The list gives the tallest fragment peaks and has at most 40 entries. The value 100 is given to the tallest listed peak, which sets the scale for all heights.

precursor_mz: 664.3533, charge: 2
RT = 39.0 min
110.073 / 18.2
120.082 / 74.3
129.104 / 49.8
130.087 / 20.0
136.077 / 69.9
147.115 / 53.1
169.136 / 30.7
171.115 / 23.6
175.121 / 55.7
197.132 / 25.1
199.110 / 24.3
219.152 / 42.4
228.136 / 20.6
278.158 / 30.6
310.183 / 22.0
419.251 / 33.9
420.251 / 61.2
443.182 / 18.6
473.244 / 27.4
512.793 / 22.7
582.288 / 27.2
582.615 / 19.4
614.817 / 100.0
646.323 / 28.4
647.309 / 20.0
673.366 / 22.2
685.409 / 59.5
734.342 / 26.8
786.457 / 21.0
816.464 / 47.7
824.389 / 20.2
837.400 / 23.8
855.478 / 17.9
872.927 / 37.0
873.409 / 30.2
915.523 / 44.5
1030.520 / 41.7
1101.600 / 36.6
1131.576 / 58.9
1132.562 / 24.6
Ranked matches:
1. VPTDEITVYYK | 0.99
PTMs: none | Elemental formula: C62H94N12O20 | Calculated mass: 1326.6707 Da | Mass error: +16.0 ppm | Explained intensity: 39% | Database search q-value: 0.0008 | Source protein: Isoleucine--tRNA ligase, cytoplasmic (IARS1, P41252) | Residues: 1004-1014 | Species: Homo sapiens
Peak labels:
110.073 / 18.2 n/a
120.082 / 74.3 n/a
129.104 / 49.8 y1-H2O
130.087 / 20.0 y1-NH3
136.077 / 69.9 Y immonium
147.115 / 53.1 y1
169.136 / 30.7 a2
171.115 / 23.6 n/a
175.121 / 55.7 n/a
197.132 / 25.1 b2
199.110 / 24.3 n/a
219.152 / 42.4 n/a
228.136 / 20.6 n/a
278.158 / 30.6 n/a
310.183 / 22.0 y2
419.251 / 33.9 n/a
420.251 / 61.2 n/a
443.182 / 18.6 int(PTDE)
473.244 / 27.4 y3
512.793 / 22.7 n/a
582.288 / 27.2 n/a
582.615 / 19.4 n/a
614.817 / 100.0 y10++
646.323 / 28.4 n/a
647.309 / 20.0 n/a
673.366 / 22.2 y5
685.409 / 59.5 n/a
734.342 / 26.8 n/a
786.457 / 21.0 y6
816.464 / 47.7 n/a
824.389 / 20.2 n/a
837.400 / 23.8 n/a
855.478 / 17.9 n/a
872.927 / 37.0 n/a
873.409 / 30.2 n/a
915.523 / 44.5 n/a
1030.520 / 41.7 y8
1101.600 / 36.6 n/a
1131.576 / 58.9 y9
1132.562 / 24.6 n/a

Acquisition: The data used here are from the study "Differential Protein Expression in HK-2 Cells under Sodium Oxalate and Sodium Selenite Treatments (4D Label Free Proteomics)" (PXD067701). This one is from Homo sapiens. The protein sample was treated with trypsin for digestion. Data were collected with HCD fragmentation on Q Exactive.